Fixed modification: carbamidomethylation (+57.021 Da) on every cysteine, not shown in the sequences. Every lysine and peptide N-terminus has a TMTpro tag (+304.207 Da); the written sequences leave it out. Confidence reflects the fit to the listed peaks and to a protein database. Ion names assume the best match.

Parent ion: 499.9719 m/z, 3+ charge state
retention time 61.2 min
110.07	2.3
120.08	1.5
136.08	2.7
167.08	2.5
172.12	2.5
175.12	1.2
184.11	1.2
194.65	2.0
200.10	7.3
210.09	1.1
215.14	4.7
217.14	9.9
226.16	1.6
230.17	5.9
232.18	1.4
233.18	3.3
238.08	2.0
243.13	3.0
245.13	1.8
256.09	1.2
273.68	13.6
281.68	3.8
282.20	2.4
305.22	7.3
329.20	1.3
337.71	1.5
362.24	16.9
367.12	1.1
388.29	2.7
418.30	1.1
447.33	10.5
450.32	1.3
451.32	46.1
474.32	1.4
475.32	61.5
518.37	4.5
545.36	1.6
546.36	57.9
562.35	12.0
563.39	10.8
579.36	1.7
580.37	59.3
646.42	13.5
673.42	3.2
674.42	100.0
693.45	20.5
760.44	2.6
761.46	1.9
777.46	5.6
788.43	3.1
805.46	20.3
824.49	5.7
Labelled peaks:
200.10,int AQ
215.14,int LE-28
217.14,int ML-28
226.16,y1^2
243.13,int LE
245.13,int ML
281.68,y2-18^2
305.22,whole tag
362.24,b1
447.33,a2
451.32,y1
475.32,b2
518.37,a3
546.36,b3
562.35,y2-18
580.37,y2
646.42,a4
674.42,b4
693.45,y3
777.46,a5
788.43,b5-17
805.46,b5
824.49,y4
Rank 1: GIAQMLEK [0.99]
Formula: C54[13C]14H118N12[15N]4O18S | Calculated mass: 1496.8882 Da | Precursor error: +3.8 ppm | Matched intensity: 86% | Bond coverage: 7 of 7 | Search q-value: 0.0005 | Protein's organism: Homo sapiens

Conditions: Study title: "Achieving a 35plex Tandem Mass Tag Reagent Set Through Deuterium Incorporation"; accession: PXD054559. The analysed material came from Homo sapiens. Recorded for this sample: material: cells. The sample was digested using trypsin. MS2 fragmentation method: HCD.